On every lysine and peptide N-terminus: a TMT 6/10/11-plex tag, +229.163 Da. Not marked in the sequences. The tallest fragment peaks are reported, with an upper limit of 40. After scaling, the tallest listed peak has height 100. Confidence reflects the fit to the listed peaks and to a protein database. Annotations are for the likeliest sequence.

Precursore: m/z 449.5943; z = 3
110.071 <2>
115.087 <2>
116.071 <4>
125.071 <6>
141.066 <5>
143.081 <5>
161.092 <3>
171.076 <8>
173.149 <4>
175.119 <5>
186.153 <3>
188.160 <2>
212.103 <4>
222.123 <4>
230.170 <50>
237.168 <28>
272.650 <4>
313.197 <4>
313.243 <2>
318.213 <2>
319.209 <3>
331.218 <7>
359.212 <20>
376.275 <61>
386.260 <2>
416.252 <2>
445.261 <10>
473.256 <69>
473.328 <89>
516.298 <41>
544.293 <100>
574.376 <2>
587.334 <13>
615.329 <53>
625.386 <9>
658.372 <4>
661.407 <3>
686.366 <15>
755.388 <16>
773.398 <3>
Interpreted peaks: y1 at 376.275 | y2 at 473.328 | y2²⁺ at 237.168 | y3 at 574.376 | y4 at 661.407 | b1 at 359.212 | b2 at 473.256 | b3 at 544.293 | b4 at 615.329 | b5 at 686.366 | b6 at 773.398 | b6-H2O at 755.388 | a1 at 331.218 | a2 at 445.261 | a3 at 516.298 | a4 at 587.334 | a5 at 658.372 | internal-AA-CO at 115.087 | internal-AA at 143.081 | cleaved tag at 230.170
Hits:
- ENAAASTPK (prob. 0.99)
Mods: only the fixed ones | Calculated monoisotopic mass: 1345.7607 Da | Protein match: Histone H2A.1 (P25470) | Observed mass: 1345.761 Da | Stretches of unproven order: none

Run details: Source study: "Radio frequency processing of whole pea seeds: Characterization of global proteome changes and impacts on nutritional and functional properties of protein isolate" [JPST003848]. The sample was taken from Lathyrus oleraceus subsp. oleraceus. Digestion was done with trypsin. Fragmentation by HCD; spectra measured on Q Exactive.